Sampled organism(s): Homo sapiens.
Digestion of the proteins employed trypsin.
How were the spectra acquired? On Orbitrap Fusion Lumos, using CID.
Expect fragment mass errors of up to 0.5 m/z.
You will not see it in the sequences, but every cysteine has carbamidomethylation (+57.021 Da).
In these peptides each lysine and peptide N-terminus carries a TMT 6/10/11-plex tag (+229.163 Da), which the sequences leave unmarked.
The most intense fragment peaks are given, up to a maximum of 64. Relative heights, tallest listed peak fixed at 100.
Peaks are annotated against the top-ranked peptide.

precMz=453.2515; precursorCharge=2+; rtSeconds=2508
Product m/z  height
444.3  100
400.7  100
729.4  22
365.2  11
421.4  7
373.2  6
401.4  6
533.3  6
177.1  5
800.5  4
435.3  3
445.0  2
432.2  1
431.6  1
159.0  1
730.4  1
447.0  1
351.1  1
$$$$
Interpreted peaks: 177.1 (y2), 373.2 (y4), 533.3 (b3), 729.4 (b5), 800.5 (b6), 730.4 (b5 iso1)
Putative IDs:
#1 TMAPVAS, probability 98%
Chemical formula: C36[13C]4H69N8[15N]O12S
Calculated mass: 904.4891 Da
Cleavages seen: 3 of 6
Protein match: Replication factor C subunit 2 (RFC2, P35250)
Position in protein: 348-354
Precursor neutral mass: 904.488 Da